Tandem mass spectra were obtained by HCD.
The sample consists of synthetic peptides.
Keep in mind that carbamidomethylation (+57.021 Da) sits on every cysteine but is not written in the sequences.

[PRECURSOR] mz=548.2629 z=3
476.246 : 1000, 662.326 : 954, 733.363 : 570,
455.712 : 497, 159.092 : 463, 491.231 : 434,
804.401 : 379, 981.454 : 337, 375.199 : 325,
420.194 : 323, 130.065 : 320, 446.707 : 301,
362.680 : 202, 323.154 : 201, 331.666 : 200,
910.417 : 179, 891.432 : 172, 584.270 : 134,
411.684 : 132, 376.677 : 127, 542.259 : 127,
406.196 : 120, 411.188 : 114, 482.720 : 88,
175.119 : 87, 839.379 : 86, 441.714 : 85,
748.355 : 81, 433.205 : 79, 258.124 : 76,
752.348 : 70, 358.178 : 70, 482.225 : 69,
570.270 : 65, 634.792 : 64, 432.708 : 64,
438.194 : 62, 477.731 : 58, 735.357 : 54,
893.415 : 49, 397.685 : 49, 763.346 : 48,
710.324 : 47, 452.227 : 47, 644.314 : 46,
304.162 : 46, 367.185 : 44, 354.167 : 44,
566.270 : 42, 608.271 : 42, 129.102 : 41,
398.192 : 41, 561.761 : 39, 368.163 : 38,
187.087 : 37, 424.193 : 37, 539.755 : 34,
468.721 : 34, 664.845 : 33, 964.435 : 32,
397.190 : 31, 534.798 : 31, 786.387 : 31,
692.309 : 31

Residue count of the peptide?
Number of residues: 14.

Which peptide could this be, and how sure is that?
KAHDNWSAAWTAER
Estimated probability: 99%
Alternatives: none close

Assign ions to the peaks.
immonium W 159.09
y1 175.12
int. AW 258.12
y2 304.16
y5-17^2 323.15
y5^2 331.67
y6^2 367.19
b6-17^2 368.16
y3 375.20
b6^2 376.68
b7-18^2 411.19
b7-17^2 411.68
b7^2 420.19
b8-18^2 446.71
b4 452.23
b8^2 455.71
y4 476.25
b9-18^2 482.23
b9-17^2 482.72
b9^2 491.23
p-18^3 542.26
b5 566.27
b10^2 584.27
b11^2 634.79
y5-18 644.31
y5 662.33
y6 733.36
b6 752.35
y7-18 786.39
y7 804.40
b7 839.38
y8 891.43
b8 910.42
b9-17 964.44
b9 981.45

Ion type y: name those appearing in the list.
y1, y2, y3, y4, y5, y6, y7 and y8.

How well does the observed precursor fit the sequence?
Compared with the calculated m/z (548.2622), the error amounts to +1.3 ppm.